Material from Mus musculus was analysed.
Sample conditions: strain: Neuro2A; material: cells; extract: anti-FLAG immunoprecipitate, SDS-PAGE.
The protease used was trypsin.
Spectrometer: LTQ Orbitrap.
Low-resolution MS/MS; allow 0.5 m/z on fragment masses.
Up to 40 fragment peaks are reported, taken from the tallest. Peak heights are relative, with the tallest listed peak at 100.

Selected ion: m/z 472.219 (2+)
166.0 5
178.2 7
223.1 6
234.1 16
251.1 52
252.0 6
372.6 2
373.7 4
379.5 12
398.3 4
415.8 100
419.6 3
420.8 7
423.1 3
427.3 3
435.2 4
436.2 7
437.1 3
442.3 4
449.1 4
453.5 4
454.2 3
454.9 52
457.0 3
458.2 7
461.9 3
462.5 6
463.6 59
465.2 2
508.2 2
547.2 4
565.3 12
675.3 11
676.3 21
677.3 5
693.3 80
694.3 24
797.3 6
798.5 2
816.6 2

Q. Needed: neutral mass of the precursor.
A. That works out to 942.423 Da: (m/z − 1.00728) × 2.

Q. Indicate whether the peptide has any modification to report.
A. Modified: yes (carbamidomethylation on C5).

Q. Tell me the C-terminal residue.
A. Residue: lysine (K).

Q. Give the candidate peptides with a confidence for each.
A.
1. LHQEC[+57.0215]EK, 99%

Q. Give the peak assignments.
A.
ion	m/z
a2	223.1
b2-NH3	234.1
b2	251.1
b3	379.5
y6^2	415.8
y3	436.2
prec-H2O^2	463.6
b4	508.2
y4-H2O	547.2
y4	565.3
y5-H2O	675.3
y5-NH3	676.3
y5-NH3 13C	677.3
y5	693.3
y5 13C	694.3
b6	797.3

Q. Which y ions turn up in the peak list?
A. y3, y4, y5 and y6.

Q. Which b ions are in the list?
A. b2, b3, b4 and b6.

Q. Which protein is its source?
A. Heat shock protein 105 kDa (Hsph1, Q61699), residues 266 to 272.